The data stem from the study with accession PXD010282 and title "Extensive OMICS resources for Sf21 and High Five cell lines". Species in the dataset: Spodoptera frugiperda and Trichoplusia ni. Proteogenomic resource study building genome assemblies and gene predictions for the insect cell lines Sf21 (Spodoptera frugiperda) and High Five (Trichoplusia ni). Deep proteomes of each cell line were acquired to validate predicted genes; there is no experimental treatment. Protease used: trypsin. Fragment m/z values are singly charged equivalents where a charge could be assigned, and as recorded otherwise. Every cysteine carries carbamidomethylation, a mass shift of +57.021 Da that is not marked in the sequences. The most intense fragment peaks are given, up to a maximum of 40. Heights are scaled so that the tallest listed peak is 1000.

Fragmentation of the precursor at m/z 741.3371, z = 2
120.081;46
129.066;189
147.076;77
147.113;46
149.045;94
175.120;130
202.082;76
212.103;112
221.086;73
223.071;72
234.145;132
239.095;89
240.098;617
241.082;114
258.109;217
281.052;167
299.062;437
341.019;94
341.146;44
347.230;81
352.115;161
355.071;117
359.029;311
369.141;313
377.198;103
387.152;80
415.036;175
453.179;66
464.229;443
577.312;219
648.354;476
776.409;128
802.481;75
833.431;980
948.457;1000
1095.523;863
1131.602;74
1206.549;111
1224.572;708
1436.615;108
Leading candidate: EQEFDGQALSMAR (confidence 50%); alternatively EQEFDGQAISMAR (confidence 50%)
The I/L forms fit the peaks equally well.
Observed mass: 1480.660 Da
Fragment ions for the leading candidate:
m/z 948.46: y9
m/z 833.43: y8
m/z 1095.52: y10
m/z 1224.57: y11
m/z 240.10: b2-H2O
m/z 648.35: y6
m/z 464.23: y4
m/z 369.14: b3-H2O
m/z 577.31: y5
m/z 258.11: b2
m/z 175.12: y1
m/z 776.41: y7
m/z 241.08: b2-NH3
m/z 1206.55: y11-H2O
m/z 377.20: y3
m/z 387.15: b3
m/z 120.08: imm. F